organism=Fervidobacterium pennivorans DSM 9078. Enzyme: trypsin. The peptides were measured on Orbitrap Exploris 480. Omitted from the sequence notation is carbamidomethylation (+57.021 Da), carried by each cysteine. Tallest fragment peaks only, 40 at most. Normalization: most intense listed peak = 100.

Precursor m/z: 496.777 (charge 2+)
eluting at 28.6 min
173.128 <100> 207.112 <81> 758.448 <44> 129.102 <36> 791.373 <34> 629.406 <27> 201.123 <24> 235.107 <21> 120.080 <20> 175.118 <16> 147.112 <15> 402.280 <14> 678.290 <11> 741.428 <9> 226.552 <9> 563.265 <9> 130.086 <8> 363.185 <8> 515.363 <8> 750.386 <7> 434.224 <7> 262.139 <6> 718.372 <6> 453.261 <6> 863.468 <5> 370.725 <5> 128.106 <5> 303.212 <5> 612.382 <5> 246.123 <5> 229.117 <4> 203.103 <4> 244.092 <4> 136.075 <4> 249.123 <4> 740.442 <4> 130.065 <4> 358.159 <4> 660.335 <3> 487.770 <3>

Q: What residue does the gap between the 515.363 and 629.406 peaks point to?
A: Delta = 114.043; match: asparagine (N) (residue mass 114.043).

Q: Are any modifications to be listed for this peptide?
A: None to report.

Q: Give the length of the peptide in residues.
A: Its length is 8 residues.

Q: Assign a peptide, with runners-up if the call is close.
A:
1. SFENIVKR (high)

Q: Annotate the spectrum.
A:
immonium F 120.080
y1 175.118
a2 207.112
b2 235.107
int. EN 244.092
y2 303.212
y6-H2O^2 370.725
y3 402.280
y7^2 453.261
precursor-H2O^2 487.770
y4 515.363
y5-NH3 612.382
y5 629.406
y6-H2O 740.442
y6-NH3 741.428
y6 758.448
Looks chimeric with: TVLDEATDK/2 at m/z 496.25, with y1 147.112, b2 201.123, y2 262.139, y3 363.185, y4 434.224, y5 563.265, y6 678.290, y7 791.373